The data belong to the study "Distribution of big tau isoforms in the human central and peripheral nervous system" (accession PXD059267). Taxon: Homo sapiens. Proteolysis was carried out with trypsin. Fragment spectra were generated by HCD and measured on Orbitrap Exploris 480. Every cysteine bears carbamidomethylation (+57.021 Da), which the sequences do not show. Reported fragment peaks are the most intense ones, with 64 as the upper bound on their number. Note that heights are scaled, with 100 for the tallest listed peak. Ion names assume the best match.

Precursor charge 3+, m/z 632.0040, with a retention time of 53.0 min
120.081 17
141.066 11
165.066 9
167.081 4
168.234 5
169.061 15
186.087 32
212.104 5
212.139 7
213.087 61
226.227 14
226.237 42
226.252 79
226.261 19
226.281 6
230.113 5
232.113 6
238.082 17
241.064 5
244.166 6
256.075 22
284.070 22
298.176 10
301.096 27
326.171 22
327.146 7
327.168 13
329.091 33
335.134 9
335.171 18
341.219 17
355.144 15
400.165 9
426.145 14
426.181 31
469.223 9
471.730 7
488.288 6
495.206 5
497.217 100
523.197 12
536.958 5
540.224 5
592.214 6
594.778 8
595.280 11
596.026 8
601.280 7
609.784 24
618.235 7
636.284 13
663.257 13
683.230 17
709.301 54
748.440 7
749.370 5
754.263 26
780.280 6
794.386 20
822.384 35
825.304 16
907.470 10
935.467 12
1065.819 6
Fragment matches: {"120.08": "imm F", "244.17": "y_2", "341.22": "y_3", "426.18": "b_4", "488.29": "y_4", "495.21": "a_5", "523.20": "b_5", "636.28": "b_6", "748.44": "y_6", "749.37": "b_7"}
ID: CPAPN[Ammonia-loss]LLGGPSVFIFPPK
ID confidence: long shot, 30%
Close rivals: none in contention
Precursor neutral mass: 1892.990 Da